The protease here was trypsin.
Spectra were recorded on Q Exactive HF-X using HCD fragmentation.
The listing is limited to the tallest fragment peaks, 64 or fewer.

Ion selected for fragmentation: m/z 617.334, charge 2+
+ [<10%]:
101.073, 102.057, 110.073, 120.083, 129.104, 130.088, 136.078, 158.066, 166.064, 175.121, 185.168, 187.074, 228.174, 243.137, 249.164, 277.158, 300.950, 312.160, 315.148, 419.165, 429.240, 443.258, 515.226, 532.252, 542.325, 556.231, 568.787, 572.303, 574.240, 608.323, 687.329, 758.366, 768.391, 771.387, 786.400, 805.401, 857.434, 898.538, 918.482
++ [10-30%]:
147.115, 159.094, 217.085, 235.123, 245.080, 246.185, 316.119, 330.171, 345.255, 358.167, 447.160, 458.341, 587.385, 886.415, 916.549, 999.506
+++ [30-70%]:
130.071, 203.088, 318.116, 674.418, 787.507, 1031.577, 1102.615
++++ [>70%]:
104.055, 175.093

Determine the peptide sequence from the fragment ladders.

Precursor record: m/z 617.334 | charge 2+ | neutral mass 1232.653 Da.

y ions in order from the C-terminus, measured from water plus a proton (19.018):
y1 147.115: +128.097 = K
y2 246.185: +99.070 = V
y3 345.255: +99.070 = V
y4 458.341: +113.086 = L/I
y5 587.385: +129.044 = E
y6 674.418: +87.033 = S
y7 787.507: +113.089 = L/I
y8 916.549: +129.042 = E
y9 1031.577: +115.028 = D
y10 1102.615: +71.038 = A
Step from the final y ion to the whole peptide (MH+): 131.05 = M

Beginning at a proton (1.007), read the b ions from the N-terminus:
b2 203.088: +202.081 = a gap (could be A + M, or T + T, in either order)
b3 318.116: +115.028 = D
b4 447.160: +129.044 = E

Match = MADELSELVVK, mass (calc.) = 1232.632 Da. Note that the steps do not separate L from I.

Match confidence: 0.99
What each peak is: 175.093 [a2] | 104.055 [Imm-M] | 1031.577 [y9] | 674.418 [y6] | 203.088 [b2] | 318.116 [b3] | 1102.615 [y10] | 787.507 [y7] | 245.080 [internal DE] | 246.185 [y2] | 147.115 [y1] | 916.549 [y8] | 345.255 [y3] | 330.171 [internal ELS] | 447.160 [b4] | 458.341 [y4] | 316.119 [internal ADE] | 358.167 [internal DEL] | 587.385 [y5] | 217.085 [internal SE] | 429.240 [internal SELV] | 129.104 [y1-H2O] | 130.088 [y1-NH3] | 419.165 [a4] | 187.074 [internal AD] | 243.137 [internal EL] | 898.538 [y8-H2O] | 443.258 [internal LSEL] | 102.057 [Imm-E] | 312.160 [internal ELS-H2O] | 608.323 [parent-H2O^2] | 228.174 [y2-H2O]